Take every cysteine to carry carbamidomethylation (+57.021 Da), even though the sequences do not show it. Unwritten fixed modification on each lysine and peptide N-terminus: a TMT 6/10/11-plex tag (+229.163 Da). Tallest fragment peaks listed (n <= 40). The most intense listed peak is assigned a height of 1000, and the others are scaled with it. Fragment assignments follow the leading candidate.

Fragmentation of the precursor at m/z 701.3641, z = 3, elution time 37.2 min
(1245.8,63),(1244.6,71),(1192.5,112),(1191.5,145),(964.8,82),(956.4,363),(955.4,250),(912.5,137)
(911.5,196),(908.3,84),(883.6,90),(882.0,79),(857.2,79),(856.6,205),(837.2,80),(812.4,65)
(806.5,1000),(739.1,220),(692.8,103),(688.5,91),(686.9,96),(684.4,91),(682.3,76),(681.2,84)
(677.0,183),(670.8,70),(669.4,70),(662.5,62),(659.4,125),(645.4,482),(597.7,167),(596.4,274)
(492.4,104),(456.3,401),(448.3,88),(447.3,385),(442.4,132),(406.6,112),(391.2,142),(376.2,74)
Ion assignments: 391.2 = y3, 837.2 = y7, 908.3 = y8, 1191.5 = y11, 596.4 = y11++, 645.4 = y12++, 812.4 = b5, 911.5 = b6, 456.3 = b6++, 597.7 = b9++, 856.6 = b14++, 964.8 = b16++, 955.4 = b16-H2O++, 883.6 = a6, 912.5 = b6 M+1, 1192.5 = y11 M+1
Call: RPETVVPGEATETDSER
Assignment confidence: very likely
Modifications: only the fixed ones; Calculated mass: 2101.0490 Da; Precursor error: +10.2 ppm; Explained intensity: 43%; Backbone bonds with an ion: 6 of 16; Protein: Biogenesis of lysosome-related organelles complex 1 subunit 3 (BLOC1S3, Q6QNY0); Species: Homo sapiens; Measured neutral mass: 2101.070 Da; Stretches of unproven order: R1-V5, P7-E9, T11-D14, S15-E16

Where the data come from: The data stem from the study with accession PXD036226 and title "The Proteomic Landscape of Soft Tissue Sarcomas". The specimen is from Homo sapiens. Sample conditions: material: formalin-fixed paraffin-embedded tumour tissue; clinical group: soft tissue sarcoma; mixed: 10 sarcoma patient samples plus pooled reference; fraction: high-pH fraction 05. The peptides come from proteins digested with trypsin. Data were collected with CID fragmentation on Orbitrap Fusion Lumos. Fragments were measured at unit resolution, so match them within 0.5 m/z.